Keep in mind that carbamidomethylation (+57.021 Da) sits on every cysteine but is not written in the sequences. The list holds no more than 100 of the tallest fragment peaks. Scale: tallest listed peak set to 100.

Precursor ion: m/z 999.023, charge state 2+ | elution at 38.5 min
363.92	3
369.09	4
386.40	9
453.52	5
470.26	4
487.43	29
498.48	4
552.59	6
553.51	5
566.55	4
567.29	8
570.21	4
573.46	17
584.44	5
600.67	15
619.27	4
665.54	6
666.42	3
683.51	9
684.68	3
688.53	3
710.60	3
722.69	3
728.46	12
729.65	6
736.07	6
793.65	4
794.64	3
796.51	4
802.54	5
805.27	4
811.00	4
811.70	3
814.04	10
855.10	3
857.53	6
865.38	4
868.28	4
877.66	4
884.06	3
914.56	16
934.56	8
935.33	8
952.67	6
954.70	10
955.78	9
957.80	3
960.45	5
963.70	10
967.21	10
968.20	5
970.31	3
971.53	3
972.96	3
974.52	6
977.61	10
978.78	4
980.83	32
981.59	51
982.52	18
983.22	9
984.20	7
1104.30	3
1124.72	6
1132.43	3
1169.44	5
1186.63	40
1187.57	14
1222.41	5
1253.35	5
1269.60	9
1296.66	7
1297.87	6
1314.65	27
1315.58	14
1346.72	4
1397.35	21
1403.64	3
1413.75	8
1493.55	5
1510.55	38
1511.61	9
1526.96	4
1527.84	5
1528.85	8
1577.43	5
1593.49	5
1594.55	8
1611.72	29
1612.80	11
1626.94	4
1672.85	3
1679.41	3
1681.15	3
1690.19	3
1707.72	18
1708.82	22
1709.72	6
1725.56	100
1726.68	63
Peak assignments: 386.40 = y3 +NPR; 487.43 = y4 +T; 728.46 = y6 +QI; 857.53 = y7 +E; 914.56 = y8 +G; 1186.63 = y11 +GQS; 1314.65 = y12 +Q; 1413.75 = y13 +V; 1527.84 = y14 +N; 1626.94 = y15 +V; 814.04 = y15^2; 584.44 = b6; 683.51 = b7 +V; 1269.60 = b13; 1510.55 = b15 +QI; 1611.72 = b16 +T; 1296.66 = y12-18; 567.29 = b6-17; 665.54 = b7-18; 1707.72 = b17-18 or y16-18; 1708.82 = b17-17 or y16-17; 1725.56 = y16 or b17; 684.68 = b7 13C; 729.65 = y6 13C; 1187.57 = y11 13C; 1315.58 = y12 13C; 1511.61 = b15 13C; 1612.80 = b16 13C
Top candidate: ISAVVNVQGQSGEQITNPR
P(correct): 0.98
Lower-ranked matches: nothing close
Modified residues: none | Chemical formula: C83H141N27O30 | Calculated mass: 1996.0338 Da | Backbone bonds with an ion: 10 of 18 | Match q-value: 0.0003 | Protein match: Uncharacterized protein (Tb10.61.3130, Q388M0) | Position in protein: 222-240 | Organism: Trypanosoma brucei

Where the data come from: The sample analysed here came from Trypanosoma brucei. The enzyme used for digestion was trypsin. Setup: LTQ Orbitrap, CID. Fragments were measured at unit resolution, so match them within 0.5 m/z.